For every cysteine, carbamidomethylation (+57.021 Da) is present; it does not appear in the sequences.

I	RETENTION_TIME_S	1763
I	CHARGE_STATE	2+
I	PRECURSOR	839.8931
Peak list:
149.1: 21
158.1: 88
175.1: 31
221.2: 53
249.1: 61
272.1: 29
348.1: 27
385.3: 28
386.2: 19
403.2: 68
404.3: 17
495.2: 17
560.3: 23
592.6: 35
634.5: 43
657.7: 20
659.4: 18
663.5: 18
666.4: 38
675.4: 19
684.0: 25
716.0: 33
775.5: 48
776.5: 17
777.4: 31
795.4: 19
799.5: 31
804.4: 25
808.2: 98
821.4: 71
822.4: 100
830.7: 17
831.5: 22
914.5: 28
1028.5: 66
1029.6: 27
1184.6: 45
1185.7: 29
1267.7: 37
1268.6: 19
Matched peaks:
ion	m/z
y(1)	175.1
y(2)	272.1
y(5)	663.5
y(6)	777.4
y(7)	914.5
y(8)	1028.5
y(10)	1184.6
y(11)++	666.4
y(12)++	716.0
b(2)	249.1
b(3)	348.1
b(4)	495.2
y(1)-NH3	158.1
a(2)	221.2
prec-H2O++	830.7
y(8) M+1	1029.6
y(10) M+1	1185.7
What it could be:
  TFVM[Oxidation]GVNHNNYNPR - 99%
Mods: oxidation on M4 | Intensity explained: 44% | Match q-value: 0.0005 | Protein: Glyceraldehyde-3-phosphate dehydrogenase, glycosomal (P22512) | Residues: 143-156 | Species: Trypanosoma brucei | Neutral mass: 1677.772 Da | Residues the ladder does not order: T1-F2, G5-V6, N10-N12

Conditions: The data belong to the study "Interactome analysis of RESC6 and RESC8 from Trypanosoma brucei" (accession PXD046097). The sample material stems from Trypanosoma brucei. The study asks how the organizer protein RESC14 shapes protein interactions within the RNA editing substrate binding complex in Trypanosoma brucei mitochondria. RESC6 and RESC8 were TurboID-tagged in a RESC14 RNAi background, biotinylated mitochondrial proteins were pulled down with streptavidin, and the parental 29-13 cells served as the negative control. Proteins were subjected to digestion with trypsin. Tandem mass spectra were obtained on Orbitrap Fusion Lumos by means of HCD fragmentation. Fragments were measured at unit resolution, so match them within 0.5 m/z.